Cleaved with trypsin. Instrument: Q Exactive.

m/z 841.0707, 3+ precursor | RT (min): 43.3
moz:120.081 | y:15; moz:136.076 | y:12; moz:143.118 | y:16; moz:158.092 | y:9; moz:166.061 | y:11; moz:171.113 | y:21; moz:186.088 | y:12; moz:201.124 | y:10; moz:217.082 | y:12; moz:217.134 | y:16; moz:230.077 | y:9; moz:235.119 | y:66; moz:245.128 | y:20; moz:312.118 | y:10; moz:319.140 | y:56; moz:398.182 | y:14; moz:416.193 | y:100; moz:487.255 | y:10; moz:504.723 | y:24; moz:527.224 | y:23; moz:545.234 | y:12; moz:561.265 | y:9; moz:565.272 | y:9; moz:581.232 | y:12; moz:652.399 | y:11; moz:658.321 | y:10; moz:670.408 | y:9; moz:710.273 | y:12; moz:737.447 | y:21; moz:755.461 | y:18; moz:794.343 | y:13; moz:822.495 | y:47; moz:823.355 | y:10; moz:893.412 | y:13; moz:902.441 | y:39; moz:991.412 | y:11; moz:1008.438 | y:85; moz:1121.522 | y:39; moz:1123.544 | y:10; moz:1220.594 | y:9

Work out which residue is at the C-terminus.
Tyrosine, symbol Y.

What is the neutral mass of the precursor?
2520.190 Da, found by subtracting 1.00728 from the m/z and multiplying the difference by 3.

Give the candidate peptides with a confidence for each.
{"NAIEHNDVDIVAVNDPFIEPHY": "99%"}

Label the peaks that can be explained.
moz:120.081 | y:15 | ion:imm F; moz:136.076 | y:12 | ion:imm Y; moz:143.118 | y:16 | ion:internal VA-CO; moz:158.092 | y:9 | ion:a2; moz:166.061 | y:11 | ion:?; moz:171.113 | y:21 | ion:internal VA; moz:186.088 | y:12 | ion:b2; moz:201.124 | y:10 | ion:?; moz:217.082 | y:12 | ion:?; moz:217.134 | y:16 | ion:internal PF-CO; moz:230.077 | y:9 | ion:internal ND; moz:235.119 | y:66 | ion:internal PH; moz:245.128 | y:20 | ion:internal PF; moz:312.118 | y:10 | ion:?; moz:319.140 | y:56 | ion:y2; moz:398.182 | y:14 | ion:y3-H2O; moz:416.193 | y:100 | ion:y3; moz:487.255 | y:10 | ion:internal PFIE; moz:504.723 | y:24 | ion:b9(2+); moz:527.224 | y:23 | ion:y4-H2O; moz:545.234 | y:12 | ion:y4; moz:561.265 | y:9 | ion:b10(2+); moz:565.272 | y:9 | ion:b5; moz:581.232 | y:12 | ion:?; moz:652.399 | y:11 | ion:?; moz:658.321 | y:10 | ion:y5; moz:670.408 | y:9 | ion:?; moz:710.273 | y:12 | ion:?; moz:737.447 | y:21 | ion:?; moz:755.461 | y:18 | ion:?; moz:794.343 | y:13 | ion:b7; moz:822.495 | y:47 | ion:?; moz:823.355 | y:10 | ion:?; moz:893.412 | y:13 | ion:b8; moz:902.441 | y:39 | ion:y7; moz:991.412 | y:11 | ion:b9-NH3; moz:1008.438 | y:85 | ion:b9; moz:1121.522 | y:39 | ion:b10; moz:1123.544 | y:10 | ion:?; moz:1220.594 | y:9 | ion:b11

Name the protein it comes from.
Glyceraldehyde-3-phosphate dehydrogenase (AA0117_g4733, A0A4Q4NLH0, Alternaria alternata), residues 59 to 80 (not unique: other genes encoding it, 9).

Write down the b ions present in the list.
b2, b5, b7, b8, b9, b10 and b11.

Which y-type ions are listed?
y2, y3, y4, y5 and y7.